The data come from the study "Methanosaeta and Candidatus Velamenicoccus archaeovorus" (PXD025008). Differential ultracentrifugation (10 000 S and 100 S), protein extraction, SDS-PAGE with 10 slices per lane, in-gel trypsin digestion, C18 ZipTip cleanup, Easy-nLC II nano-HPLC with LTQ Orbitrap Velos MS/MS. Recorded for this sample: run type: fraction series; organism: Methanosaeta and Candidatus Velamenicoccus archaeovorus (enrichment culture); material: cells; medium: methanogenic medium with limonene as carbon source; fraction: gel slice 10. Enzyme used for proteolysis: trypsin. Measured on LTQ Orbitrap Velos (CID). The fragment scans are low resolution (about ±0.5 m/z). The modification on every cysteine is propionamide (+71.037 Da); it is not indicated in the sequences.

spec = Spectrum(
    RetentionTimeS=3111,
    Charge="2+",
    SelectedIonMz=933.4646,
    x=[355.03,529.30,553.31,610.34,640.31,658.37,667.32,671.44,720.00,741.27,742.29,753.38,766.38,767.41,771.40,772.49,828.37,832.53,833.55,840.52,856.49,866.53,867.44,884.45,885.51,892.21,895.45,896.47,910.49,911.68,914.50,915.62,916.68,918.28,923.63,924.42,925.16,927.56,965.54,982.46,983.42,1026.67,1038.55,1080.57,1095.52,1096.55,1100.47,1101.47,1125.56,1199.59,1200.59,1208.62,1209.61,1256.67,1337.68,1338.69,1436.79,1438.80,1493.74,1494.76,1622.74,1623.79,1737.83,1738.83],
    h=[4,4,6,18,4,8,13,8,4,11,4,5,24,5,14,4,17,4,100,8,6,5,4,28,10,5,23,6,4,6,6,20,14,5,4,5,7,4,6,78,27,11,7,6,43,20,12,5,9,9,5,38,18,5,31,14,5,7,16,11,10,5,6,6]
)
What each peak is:
- y4, 553.31
- y5 +N, 667.32
- y6 +V, 766.38
- y7 +E, 895.45
- y8 +S, 982.46
- y9 +L, 1095.52
- y10 +L, 1208.62
- y11 +E, 1337.68
- y12 +V, 1436.79
- y13 +G, 1493.74
- y14 +E, 1622.74
- y15 +D, 1737.83
- b5, 529.30
- b6 +E, 658.37
- b7 +L, 771.40
- b8 +L, 884.45
- b10 +SE, 1100.47
- b11 +V, 1199.59
- y8-17, 965.54
- b3-18, 355.03
- b6-18, 640.31
- b7-18, 753.38
- b8-18, 866.53
- a8, 856.49
- precursor-18^2, 924.42
- y6 isotope, 767.41
- b7 isotope, 772.49
- b8 isotope, 885.51
- y7 isotope, 896.47
- y8 isotope, 983.42
- y9 isotope, 1096.55
- b10 isotope, 1101.47
- b11 isotope, 1200.59
- y10 isotope, 1209.61
- y11 isotope, 1338.69
- y13 isotope, 1494.76
- y14 isotope, 1623.79
- y15 isotope, 1738.83
Possible sequences:
* KDEGVELLSEVNNTYR (confidence 0.99)
Mods: none
Molecular formula: C79H128N22O30
Bonds covered: 12 of 15
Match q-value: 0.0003
Neutral mass: 1864.915 Da